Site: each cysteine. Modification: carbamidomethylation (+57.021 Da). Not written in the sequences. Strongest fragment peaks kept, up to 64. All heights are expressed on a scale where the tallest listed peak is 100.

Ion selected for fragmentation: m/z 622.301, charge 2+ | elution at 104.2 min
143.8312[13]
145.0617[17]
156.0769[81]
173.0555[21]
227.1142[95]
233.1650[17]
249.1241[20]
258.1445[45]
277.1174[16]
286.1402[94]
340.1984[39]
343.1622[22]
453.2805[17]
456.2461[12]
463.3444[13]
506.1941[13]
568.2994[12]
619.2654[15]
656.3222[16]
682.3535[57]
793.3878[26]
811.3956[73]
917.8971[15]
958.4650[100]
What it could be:
- DGLFENDLLAH - firm, 99%
PTMs: none
Chemical formula: C55H82N14O19
Monoisotopic mass: 1242.5881 Da
Matched intensity: 87%
Bond coverage: 8 of 10
Source protein: UMP-CMP kinase (RvY_12717-1, A0A1D1VMQ8)
Residues: 211-221
Organism: Ramazzottius varieornatus
Residues whose order the peaks leave open: D1-G2, N6-D7
Assigned peaks: y(1) = 156.0769, y(2) = 227.1142, y(3) = 340.1984, y(4) = 453.2805, y(6) = 682.3535, y(7) = 811.3956, y(8) = 958.4650, b(2) = 173.0555, b(3) = 286.1402, y(7)-H2O = 793.3878, a(2) = 145.0617, a(3) = 258.1445, int FE-CO = 249.1241, int FE = 277.1174, int NDL = 343.1622, int NDLL = 456.2461

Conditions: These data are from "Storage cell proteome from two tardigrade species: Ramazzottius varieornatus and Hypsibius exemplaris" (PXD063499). Species in the dataset: Ramazzottius varieornatus and Hypsibius exemplaris. Storage cells from 100 starved adults per replicate isolated in HBSS, filtered (35 µm), processed with iST kit (lysis, trypsin digestion); nanoLC C18 120 min gradient, Orbitrap Exploris 480 with FAIMS (CV -45/-60), DDA HCD. Experimental condition: material: storage cells; treatment: starved 48 h. Proteolysis: trypsin. The spectra come from Orbitrap Exploris 480, and fragmentation was by HCD.